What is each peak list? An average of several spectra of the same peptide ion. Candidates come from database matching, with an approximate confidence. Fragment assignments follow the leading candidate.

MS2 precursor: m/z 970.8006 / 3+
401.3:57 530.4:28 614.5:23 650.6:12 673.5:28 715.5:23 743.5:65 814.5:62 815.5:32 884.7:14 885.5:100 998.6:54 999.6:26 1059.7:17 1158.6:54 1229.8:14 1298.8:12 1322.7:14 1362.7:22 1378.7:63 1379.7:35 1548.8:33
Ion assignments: 401.3 y3, 530.4 y4, 743.5 y7, 814.5 y8, 885.5 y9, 998.6 y10, 1158.6 y11, 1378.7 y13, 1548.8 y15, 614.5 b6, 715.5 b7, 1059.7 b10, 1362.7 b13, 815.5 y8 iso1, 999.6 y10 iso1, 1379.7 y13 iso1
Possible identities:
1. TRLDAGTWGTM(ox)GVGLGYC(cam)IAAAAAEPER [0.80]
2. TRLDAGTW(ox)GTMGVGLGYC(cam)IAAAAAEPER [0.05]

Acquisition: Origin (species): Zea mays. Acquired with HCD fragmentation. Low-resolution MS/MS; allow 0.5 m/z on fragment masses.